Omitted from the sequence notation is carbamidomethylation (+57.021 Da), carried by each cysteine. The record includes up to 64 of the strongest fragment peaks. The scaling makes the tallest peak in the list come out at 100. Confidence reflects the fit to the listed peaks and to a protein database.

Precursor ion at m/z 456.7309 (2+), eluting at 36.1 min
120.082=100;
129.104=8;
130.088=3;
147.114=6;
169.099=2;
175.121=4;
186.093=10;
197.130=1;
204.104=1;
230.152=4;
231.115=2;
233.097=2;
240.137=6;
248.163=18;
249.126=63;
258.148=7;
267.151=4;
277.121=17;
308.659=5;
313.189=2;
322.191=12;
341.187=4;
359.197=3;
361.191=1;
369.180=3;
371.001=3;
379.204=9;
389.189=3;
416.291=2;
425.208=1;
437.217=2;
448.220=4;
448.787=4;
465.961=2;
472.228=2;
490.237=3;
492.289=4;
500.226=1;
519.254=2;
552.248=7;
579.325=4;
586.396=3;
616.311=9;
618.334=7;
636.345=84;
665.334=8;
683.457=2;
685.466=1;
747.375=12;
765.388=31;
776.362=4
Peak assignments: y1 = 147.114, y2 = 248.163, y3 = 379.204, y4 = 492.289, y5 = 579.325, y6 = 636.345, y7 = 765.388, b2 = 277.121, y1-H2O = 129.104, y1-NH3 = 130.088, y2-H2O = 230.152, y3-H2O = 361.191, y6-H2O = 618.334, y7-H2O = 747.375, a2 = 249.126, parent-NH3 2+ = 448.220, int(MT) = 233.097, int(GSL-H2O) = 240.137, int(GSL) = 258.148, int(GSLM) = 389.189, F immonium = 120.082
Plausible peptides:
1. FEGSLMTK 99%
Formula: C40H65N9O13S | Calculated monoisotopic mass: 911.4423 Da | Explained intensity: 79% | Bond coverage: 7 of 7 | From protein: Neuronal acetylcholine receptor subunit beta-3 (CHRNB3, Q05901) | Location: 125-132 | Measured neutral mass: 911.447 Da

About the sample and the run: The sample under study is from Homo sapiens. Proteins were subjected to digestion with trypsin. The fragmentation method was HCD.